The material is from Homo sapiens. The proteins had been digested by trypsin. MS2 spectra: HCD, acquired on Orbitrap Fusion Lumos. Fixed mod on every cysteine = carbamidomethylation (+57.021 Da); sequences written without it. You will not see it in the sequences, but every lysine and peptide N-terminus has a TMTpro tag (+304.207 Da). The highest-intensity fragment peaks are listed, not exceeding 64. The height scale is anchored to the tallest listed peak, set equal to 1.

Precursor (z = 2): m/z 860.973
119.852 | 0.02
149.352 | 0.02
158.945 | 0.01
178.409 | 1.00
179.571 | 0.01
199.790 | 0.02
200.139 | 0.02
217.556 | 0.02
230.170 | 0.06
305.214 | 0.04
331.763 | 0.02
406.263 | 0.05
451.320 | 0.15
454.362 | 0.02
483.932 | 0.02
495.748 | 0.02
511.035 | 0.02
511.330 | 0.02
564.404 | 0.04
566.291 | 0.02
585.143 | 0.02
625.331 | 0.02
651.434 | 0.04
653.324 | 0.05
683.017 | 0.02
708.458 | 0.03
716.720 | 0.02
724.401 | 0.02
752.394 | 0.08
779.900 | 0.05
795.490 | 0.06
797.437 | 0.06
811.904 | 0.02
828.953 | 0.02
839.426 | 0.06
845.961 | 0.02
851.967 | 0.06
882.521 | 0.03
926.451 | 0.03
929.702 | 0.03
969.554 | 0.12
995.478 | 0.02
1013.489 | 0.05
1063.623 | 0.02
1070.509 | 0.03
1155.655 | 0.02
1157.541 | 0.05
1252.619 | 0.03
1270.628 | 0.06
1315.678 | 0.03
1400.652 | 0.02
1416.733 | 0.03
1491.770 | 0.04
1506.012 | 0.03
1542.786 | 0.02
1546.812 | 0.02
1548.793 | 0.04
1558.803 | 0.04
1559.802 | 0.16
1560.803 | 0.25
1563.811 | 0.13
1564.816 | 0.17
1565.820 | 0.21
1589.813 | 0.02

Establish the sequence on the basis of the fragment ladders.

Taking the precursor at m/z 860.973 with its charge of 2+, we get a neutral mass of 1719.931 Da.

Take water plus a proton (19.018) as the start and read the y series from the C-terminus:
y1 451.320: +432.302 = K(+304.21)
y2 564.404: +113.084 = L/I
y3 651.434: +87.030 = S
y4 708.458: +57.024 = G
y5 795.490: +87.032 = S
y6 882.521: +87.031 = S
y7 969.554: +87.033 = S
y9 1155.655: +186.101 = possibly S + V
y10 1315.678: +160.023 = C(+57.02)
From the last y ion to the whole peptide (MH+): 405.26 = T with the terminal +304.21

b ladder as read from the N-terminus, with a proton (1.007) as the base:
b1 406.263: +405.256 = T with the terminal +304.21
b2 566.291: +160.028 = C(+57.02)
b3 653.324: +87.033 = S
b4 752.394: +99.070 = V
b5 839.426: +87.032 = S
b6 926.451: +87.025 = S
b7 1013.489: +87.038 = S
b8 1070.509: +57.020 = G
b9 1157.541: +87.032 = S
b10 1270.628: +113.087 = L/I
Mass difference, last b ion to MH+ minus H2O: 432.30 = K(+304.21)

Peptide matched to the spectrum: TCSVSSSGSIK, computed mass 1719.932 Da. The steps do not tell L from I, so the letters chosen there are not shown by the ladders.

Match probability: 99%
Peaks accounted for: 451.320 = y1, 564.404 = y2, 651.434 = y3, 708.458 = y4, 795.490 = y5, 882.521 = y6, 969.554 = y7, 1155.655 = y9, 1315.678 = y10, 406.263 = b1, 566.291 = b2, 653.324 = b3, 752.394 = b4, 839.426 = b5, 926.451 = b6, 1013.489 = b7, 1070.509 = b8, 1157.541 = b9, 1270.628 = b10, 995.478 = b7-H2O, 1252.619 = b10-H2O, 625.331 = a3, 724.401 = a4, 851.967 = precursor-H2O²⁺, 305.214 = tag ion